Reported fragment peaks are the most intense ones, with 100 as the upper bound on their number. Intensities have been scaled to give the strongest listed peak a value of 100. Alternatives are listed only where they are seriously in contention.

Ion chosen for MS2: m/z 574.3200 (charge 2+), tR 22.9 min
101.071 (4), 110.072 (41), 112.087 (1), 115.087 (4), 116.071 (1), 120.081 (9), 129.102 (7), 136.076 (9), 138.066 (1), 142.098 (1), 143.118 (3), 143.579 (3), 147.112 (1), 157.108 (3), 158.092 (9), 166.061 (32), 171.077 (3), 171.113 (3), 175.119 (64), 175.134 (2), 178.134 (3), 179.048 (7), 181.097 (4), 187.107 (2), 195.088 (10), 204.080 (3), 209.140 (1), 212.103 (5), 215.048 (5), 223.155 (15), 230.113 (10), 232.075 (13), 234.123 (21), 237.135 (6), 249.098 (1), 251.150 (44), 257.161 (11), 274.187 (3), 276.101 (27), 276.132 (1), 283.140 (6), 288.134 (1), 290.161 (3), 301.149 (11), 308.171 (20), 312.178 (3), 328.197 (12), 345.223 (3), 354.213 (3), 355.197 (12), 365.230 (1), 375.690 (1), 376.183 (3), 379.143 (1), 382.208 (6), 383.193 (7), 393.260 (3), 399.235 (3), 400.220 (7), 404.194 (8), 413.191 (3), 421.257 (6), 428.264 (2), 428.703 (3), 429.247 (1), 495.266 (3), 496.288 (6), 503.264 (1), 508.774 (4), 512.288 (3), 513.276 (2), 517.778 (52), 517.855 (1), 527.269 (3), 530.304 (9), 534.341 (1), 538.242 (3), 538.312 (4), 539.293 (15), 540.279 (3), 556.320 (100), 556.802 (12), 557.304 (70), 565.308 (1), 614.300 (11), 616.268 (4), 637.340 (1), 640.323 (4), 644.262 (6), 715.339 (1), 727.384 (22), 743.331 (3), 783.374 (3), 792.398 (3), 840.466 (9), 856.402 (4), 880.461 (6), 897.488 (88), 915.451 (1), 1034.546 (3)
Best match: IHGILSNTHR, firm
Molecular formula: C49H82N18O14
Error: -0.3 ppm
Intensity explained: 43%
From protein: Plexin domain-containing protein 2 (PLXDC2, Q6UX71)
Protein positions: 145-154
Precursor neutral mass: 1146.625 Da
Order not shown by the fragments: N7-T8
Fragment ions:
110.072 imm. H
112.087 imm. R-NH3
143.118 GI-CO internal
157.108 y1-H2O
158.092 y1-NH3
171.113 GI internal
175.119 y1
195.088 HG internal
223.155 a2
251.150 b2
290.161 b3-H2O
308.171 b3
312.178 y2
393.260 a4
421.257 b4
508.774 y9-H2O++
517.778 y9++
527.269 y4
534.341 b5
614.300 y5
727.384 y6
840.466 y7
880.461 y8-NH3
897.488 y8
1034.546 y9

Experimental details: organism=Homo sapiens. The sample: material: tumor tissue; clinical group: papillary craniopharyngioma. The protease used was trypsin. Spectra were recorded on Q Exactive Plus using HCD fragmentation.